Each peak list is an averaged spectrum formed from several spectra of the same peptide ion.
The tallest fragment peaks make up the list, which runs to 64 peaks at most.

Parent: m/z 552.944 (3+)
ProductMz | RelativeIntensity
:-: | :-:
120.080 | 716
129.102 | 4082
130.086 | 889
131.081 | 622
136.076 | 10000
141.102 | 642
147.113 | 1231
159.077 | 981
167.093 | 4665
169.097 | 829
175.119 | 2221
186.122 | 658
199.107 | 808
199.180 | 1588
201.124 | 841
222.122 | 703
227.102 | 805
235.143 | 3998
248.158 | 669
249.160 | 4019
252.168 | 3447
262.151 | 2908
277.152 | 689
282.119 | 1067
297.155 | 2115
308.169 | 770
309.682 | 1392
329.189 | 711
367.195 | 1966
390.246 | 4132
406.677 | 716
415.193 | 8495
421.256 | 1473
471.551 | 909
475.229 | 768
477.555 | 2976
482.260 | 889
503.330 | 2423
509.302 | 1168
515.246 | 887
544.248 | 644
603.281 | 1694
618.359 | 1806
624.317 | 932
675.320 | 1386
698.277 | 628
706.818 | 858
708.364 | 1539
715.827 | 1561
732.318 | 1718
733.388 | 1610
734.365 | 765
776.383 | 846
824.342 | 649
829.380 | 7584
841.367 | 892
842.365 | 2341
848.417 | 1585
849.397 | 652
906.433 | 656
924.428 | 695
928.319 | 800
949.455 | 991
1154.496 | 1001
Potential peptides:
- ILH[Carbamidomethyl]SAETDDDLKSR - very likely, 95%
Mods: carbamidomethylation on H3
Chemical formula: C68H113N21O27
Intensity explained: 33%
Protein's organism: Escherichia coli
Explained peaks: 175.119 -> y(1), 199.180 -> a(2), 252.168 -> y(4)^2, 262.151 -> y(2), 309.682 -> y(5)^2, 367.195 -> y(6)^2, 390.246 -> y(3), 421.256 -> b(3), 475.229 -> y(8)^2, 477.555 -> y(12)^3, 503.330 -> y(4), 515.246 -> y(13)^3, 618.359 -> y(5), 706.818 -> y(12)-H2O^2, 708.364 -> b(6), 715.827 -> y(12)^2, 733.388 -> y(6), 848.417 -> y(7), 906.433 -> b(8)-H2O, 949.455 -> y(8), 1154.496 -> b(10)

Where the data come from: This one is from Escherichia coli. Which fragmentation method? HCD.